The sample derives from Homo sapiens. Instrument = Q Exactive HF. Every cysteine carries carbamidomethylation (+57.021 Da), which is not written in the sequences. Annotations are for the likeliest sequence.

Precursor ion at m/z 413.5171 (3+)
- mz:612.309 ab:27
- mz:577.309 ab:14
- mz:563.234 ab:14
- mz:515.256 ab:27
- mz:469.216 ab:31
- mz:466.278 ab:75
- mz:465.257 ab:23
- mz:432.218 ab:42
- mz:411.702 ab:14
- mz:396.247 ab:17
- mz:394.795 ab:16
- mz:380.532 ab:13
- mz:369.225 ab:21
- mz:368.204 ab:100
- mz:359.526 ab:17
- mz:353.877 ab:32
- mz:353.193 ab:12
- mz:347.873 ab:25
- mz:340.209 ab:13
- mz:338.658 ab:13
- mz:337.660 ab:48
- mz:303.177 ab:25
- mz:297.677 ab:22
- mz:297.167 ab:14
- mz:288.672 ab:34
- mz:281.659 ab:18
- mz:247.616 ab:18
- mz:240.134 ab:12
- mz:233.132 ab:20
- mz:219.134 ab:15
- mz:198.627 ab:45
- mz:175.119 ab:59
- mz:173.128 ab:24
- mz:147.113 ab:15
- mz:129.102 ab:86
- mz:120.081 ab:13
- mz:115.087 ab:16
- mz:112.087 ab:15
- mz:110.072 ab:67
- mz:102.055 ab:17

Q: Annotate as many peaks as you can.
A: 175.119 y1 | 303.177 y3 | 432.218 y4 | 338.658 y6^2+ | 563.234 b5 | 515.256 y5-CH4SO | 612.309 y6-CH4SO | 297.167 b3-H3PO4 | 368.204 b4-H3PO4 | 465.257 b5-H3PO4 | 233.132 b5-H3PO4^2+ | 281.659 b6-H3PO4^2+ | 102.055 imm E | 112.087 imm R-NH3

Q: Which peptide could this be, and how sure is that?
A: ARS[Phospho]APPM[Oxidation]EGAR
Assignment confidence: very high, 99%

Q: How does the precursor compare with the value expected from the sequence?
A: The expected m/z is 413.5164, making the error +1.6 ppm.